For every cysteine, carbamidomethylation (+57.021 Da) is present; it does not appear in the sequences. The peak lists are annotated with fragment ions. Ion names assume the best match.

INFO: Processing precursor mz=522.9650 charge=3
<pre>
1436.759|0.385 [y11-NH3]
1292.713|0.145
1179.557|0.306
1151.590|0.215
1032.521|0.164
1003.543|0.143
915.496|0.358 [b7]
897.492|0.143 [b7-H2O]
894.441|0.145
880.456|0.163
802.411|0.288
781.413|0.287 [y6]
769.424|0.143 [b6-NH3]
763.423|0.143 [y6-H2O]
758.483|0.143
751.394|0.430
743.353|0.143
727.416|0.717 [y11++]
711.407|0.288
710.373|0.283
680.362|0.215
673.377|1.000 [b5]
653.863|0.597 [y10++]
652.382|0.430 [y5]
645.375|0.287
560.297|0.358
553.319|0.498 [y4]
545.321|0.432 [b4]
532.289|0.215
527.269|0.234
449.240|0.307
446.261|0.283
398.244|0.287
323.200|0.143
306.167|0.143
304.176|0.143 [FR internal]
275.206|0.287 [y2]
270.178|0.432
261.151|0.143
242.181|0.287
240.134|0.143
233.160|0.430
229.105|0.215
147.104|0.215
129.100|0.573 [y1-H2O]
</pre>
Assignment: IFRQQLEVFMKK, 0.99
Modified residues: none | Molecular formula: C73H119N19O17S | Calculated monoisotopic mass: 1565.8752 Da | Mass error: -1.3 ppm | Bond coverage: 8 of 11 | Neutral mass: 1565.873 Da | Residues the ladder does not order: R3-Q4, F9-M10

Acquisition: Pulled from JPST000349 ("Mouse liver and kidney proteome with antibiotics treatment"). Source organism: Mus musculus. Sample details: material: liver. Digestion: trypsin. Tandem mass spectra were obtained on TripleTOF 5600.